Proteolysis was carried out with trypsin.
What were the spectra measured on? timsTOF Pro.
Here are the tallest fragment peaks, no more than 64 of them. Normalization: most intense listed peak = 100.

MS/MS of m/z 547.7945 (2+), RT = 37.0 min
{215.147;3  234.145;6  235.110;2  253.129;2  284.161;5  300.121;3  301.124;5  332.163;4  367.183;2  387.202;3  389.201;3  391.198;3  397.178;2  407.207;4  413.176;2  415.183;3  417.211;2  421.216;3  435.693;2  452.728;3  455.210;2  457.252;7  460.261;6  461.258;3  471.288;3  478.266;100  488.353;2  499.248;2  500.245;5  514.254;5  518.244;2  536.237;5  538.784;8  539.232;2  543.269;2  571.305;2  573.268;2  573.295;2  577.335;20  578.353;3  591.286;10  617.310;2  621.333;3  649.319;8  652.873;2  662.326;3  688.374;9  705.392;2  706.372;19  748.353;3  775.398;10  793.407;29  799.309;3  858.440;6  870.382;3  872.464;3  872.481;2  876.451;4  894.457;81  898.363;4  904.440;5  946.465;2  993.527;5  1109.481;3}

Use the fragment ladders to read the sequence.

At charge 2+, a precursor m/z of 547.7945 gives a neutral mass of 1093.574 Da.

We read the y series from the C-terminus, starting from water plus a proton (19.018):
y2 234.145: +215.127 = perhaps K + S (order unknown)
y4 478.266: +244.121 = perhaps F + P, or L/I + M (order unknown)
y5 577.335: +99.069 = V
y6 706.372: +129.037 = E
y7 793.407: +87.035 = S
y8 894.457: +101.050 = T
y9 993.527: +99.070 = V
What is left from the last y ion to MH+: 101.05 = T

b series read N-terminus first; origin at a proton (1.007):
b 389.201: +388.194 = an unresolved gap
b 518.244: +129.043 = E
b 617.310: +99.066 = V

These steps get as far as TVTSEV<244.121><215.127>, leaving the gaps open.

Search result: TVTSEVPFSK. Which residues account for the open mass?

244.121 = PF (calculated 244.121)
215.127 = SK (calculated 215.127)
The whole peptide comes to 1093.566 Da, against 1093.574 measured.

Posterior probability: 0.99
Peak assignments: 234.15 y2 | 235.11 int(FS) | 284.16 b3-H2O | 389.20 b4 | 460.26 y4-H2O | 478.27 y4 | 518.24 b5 | 538.78 prec-H2O++ | 577.34 y5 | 617.31 b6 | 688.37 y6-H2O | 706.37 y6 | 775.40 y7-H2O | 793.41 y7 | 876.45 y8-H2O | 894.46 y8 | 993.53 y9